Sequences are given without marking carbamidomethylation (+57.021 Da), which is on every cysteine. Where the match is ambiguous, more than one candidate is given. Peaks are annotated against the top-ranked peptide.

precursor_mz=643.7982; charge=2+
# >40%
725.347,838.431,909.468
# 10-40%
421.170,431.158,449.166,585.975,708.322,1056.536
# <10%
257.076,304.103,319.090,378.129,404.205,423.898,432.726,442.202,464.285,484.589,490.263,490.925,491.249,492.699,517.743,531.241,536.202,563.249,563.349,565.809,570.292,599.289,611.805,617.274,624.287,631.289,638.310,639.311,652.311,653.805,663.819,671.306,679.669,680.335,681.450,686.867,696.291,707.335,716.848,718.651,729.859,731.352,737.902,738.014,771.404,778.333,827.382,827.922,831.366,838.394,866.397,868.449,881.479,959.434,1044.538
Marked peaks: [(725.35, "y6"), (838.43, "y7"), (909.47, "y8"), (449.17, "b4"), (421.17, "a4"), (708.32, "y6-NH3"), (431.16, "b4-H2O"), (1056.54, "y9"), (491.25, "y4"), (638.31, "y5"), (378.13, "b3"), (707.34, "y6-H2O")]
Likeliest peptide: N[Deamidated]DFALSFNETK [very strong]
Mods: deamidation on N1
Elemental formula: C57H83N13O21
Monoisotopic mass: 1285.5826 Da
Bond coverage: 6 of 10
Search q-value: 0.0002
Protein's organism: Flavobacterium johnsoniae
Measured neutral mass: 1285.582 Da

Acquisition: The material is from Flavobacterium johnsoniae. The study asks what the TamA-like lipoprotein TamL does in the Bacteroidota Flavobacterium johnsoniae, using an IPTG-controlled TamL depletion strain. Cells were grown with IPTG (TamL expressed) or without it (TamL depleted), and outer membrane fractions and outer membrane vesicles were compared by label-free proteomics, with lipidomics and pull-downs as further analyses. The sample: medium: CYE medium. The protease used was trypsin. Data acquired on timsTOF Pro.